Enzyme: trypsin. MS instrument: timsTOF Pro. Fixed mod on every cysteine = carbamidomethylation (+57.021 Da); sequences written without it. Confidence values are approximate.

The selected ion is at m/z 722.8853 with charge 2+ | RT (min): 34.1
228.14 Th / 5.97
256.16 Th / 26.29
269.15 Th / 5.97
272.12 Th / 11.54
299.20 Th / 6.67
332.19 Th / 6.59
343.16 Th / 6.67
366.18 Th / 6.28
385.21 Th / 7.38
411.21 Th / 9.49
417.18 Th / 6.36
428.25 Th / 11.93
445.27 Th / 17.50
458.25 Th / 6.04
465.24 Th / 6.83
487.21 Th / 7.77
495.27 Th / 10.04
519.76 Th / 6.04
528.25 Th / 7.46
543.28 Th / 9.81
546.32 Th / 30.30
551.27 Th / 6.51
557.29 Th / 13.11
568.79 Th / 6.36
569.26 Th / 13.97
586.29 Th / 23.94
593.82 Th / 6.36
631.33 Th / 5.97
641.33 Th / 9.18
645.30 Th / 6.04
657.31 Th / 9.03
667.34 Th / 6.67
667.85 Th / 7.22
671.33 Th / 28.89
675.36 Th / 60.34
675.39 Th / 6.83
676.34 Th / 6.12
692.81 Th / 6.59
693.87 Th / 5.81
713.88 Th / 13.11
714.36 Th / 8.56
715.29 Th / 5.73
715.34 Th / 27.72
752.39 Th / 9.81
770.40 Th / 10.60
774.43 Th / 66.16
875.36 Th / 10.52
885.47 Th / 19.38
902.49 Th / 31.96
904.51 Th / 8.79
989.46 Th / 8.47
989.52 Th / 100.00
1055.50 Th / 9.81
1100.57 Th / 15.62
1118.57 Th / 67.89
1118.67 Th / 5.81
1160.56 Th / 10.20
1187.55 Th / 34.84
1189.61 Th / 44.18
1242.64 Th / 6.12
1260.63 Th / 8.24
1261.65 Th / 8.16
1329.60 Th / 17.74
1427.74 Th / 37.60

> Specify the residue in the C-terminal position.
Lysine, i.e. K.

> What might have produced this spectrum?
LAAAESQVETLNAK
Confidence in the match: confident, 99%
Not ruled out: none

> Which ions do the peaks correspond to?
256.16	b3
272.12	internal AAE
332.19	y3
343.16	internal AAAE
428.25	y4-17
445.27	y4
495.27	y9(2+)
543.28	b6
546.32	y5
551.27	y10-17(2+)
586.29	y11-18(2+)
671.33	b7
675.36	y6
713.88	prec-18(2+)
714.36	prec-17(2+)
752.39	b8-18
770.40	b8
774.43	y7
885.47	y8-17
902.49	y8
989.52	y9
1100.57	y10-18
1118.57	y10
1189.61	y11
1242.64	y12-18
1260.63	y12

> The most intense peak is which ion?
m/z 989.52, ion y9, the last 9 residues (SQVETLNAK), charge 1+.